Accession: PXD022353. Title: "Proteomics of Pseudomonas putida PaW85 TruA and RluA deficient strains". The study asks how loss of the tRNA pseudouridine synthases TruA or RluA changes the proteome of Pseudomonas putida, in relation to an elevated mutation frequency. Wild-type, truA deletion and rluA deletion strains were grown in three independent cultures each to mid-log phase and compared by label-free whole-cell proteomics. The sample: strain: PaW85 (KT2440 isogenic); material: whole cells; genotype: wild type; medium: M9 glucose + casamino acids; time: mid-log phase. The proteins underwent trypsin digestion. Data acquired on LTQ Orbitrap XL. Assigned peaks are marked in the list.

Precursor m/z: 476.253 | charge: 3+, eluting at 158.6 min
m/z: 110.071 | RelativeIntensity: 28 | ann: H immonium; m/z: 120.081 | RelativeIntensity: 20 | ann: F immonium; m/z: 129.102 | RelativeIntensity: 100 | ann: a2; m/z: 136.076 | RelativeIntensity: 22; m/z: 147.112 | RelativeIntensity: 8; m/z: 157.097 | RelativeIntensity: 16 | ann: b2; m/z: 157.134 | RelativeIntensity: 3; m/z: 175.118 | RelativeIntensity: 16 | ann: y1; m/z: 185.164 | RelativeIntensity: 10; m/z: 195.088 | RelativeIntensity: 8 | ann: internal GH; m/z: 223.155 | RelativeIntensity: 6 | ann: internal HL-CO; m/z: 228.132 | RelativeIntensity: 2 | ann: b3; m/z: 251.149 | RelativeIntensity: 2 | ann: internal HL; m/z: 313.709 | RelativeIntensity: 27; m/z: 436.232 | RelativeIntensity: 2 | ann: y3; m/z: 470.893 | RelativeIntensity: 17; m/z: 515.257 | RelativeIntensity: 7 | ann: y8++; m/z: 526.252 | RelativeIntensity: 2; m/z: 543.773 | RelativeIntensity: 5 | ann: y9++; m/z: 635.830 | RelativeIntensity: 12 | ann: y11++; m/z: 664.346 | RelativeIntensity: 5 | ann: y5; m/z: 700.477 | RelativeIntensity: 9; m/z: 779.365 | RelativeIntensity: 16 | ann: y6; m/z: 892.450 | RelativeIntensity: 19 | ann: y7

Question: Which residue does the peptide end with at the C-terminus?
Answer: Arginine, symbol R.

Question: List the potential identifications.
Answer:
  GVALGHLDLDNFR, probability 99%

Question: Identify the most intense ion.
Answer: m/z 129.102: a2, the first 2 residues (GV), charge 1+, minus CO.

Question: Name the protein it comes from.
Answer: cyclic-guanylate-specific phosphodiesterase (PP_5263, Q88CB8), residues 153 to 165.